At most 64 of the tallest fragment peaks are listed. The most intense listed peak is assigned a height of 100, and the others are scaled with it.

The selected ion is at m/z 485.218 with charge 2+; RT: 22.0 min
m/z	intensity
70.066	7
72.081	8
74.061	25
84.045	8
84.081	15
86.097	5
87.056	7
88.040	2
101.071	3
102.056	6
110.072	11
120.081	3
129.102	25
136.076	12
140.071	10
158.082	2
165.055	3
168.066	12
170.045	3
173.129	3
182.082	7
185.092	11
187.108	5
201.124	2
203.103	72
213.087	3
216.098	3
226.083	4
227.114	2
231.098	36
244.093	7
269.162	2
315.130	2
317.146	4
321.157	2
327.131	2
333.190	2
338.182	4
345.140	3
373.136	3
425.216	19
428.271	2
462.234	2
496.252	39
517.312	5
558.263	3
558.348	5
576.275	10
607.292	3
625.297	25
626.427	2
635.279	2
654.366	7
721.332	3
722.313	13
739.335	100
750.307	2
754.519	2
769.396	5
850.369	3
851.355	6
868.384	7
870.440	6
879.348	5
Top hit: TENEASRY 0.99
Modified residues: none
Share of listed intensity explained: 69%
Cleavages seen: 7 of 7
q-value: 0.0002
From protein: THO complex subunit 2 (THOC2, Q8NI27)
Observed mass: 968.421 Da
Order not shown by the fragments: none
What each peak is: y6+ (739.335), a2+ (203.103), y4+ (496.252), b2+ (231.098), y5+ (625.297), a1+ (74.061), y3+ (425.216), y6-NH3+ (722.313), immonium Y (136.076), immonium E-H2O (84.045), immonium N (87.056), EN internal (244.093), y7+ (868.384), y1+ (182.082), immonium E (102.056), y7-NH3+ (851.355), EN-H2O internal (226.083), a3+ (317.146), y2+ (338.182), EN-CO internal (216.098), y5-H2O+ (607.292), b3+ (345.140), y6-H2O+ (721.332), b2-H2O+ (213.087), y7-H2O+ (850.369), ENE internal (373.136), b3-H2O+ (327.131), NEA internal (315.130), y2-NH3+ (321.157)

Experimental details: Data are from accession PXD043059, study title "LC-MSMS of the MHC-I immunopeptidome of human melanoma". Sample source (organism): Homo sapiens. The peptides went into the measurement without being digested by a protease. Mass spectrometer: orbitrap.